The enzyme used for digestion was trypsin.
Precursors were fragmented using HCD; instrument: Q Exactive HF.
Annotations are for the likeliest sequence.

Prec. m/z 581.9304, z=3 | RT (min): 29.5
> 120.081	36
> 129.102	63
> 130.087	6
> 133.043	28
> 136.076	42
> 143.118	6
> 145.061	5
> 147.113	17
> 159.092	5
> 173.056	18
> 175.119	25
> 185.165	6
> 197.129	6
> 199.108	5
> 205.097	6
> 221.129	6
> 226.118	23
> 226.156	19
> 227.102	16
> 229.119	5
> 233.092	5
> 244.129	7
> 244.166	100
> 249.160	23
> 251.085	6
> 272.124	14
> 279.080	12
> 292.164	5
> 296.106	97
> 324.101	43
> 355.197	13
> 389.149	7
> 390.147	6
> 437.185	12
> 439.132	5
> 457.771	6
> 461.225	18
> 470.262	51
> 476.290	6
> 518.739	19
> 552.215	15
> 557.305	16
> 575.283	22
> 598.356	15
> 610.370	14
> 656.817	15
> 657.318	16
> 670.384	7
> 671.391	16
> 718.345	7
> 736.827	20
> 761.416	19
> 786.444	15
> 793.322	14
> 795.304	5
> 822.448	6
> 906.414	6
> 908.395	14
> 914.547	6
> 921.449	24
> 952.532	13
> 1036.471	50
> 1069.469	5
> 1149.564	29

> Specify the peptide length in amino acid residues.
It has 14 residues.

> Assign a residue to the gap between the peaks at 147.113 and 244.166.
The step is 97.053; proline (P) has residue mass 97.053 and matches it.

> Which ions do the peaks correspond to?
ion	m/z
y1	147.11
y2	244.17
y4	470.26
y5	598.36
y6	761.42
y7	921.45
y7^2	461.23
y8	1036.47
y8^2	518.74
y9	1149.56
y9^2	575.28
y10^2	656.82
y11^2	736.83
b2	173.06
b3	272.12
y1-H2O	129.10
y1-NH3	130.09
y2-H2O	226.16
y3-H2O	355.20
a2	145.06
a3	244.13
internal PE-CO	199.11
internal PE	227.10
internal LD	229.12
internal YK	292.16
internal C(cam)Y-CO	296.11
internal C(cam)Y	324.10
internal LDC(cam)	389.15
internal C(cam)YL	437.19
internal C(cam)YLD	552.22
immonium C(cam)	133.04
immonium Y	136.08
y10^2 M+1	657.32

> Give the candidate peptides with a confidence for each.
DGVC(cam)YLDC(cam)YKPEPK
Estimated confidence: 99%

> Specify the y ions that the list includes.
y1, y2, y4, y5, y6, y7, y8, y9, y10 and y11.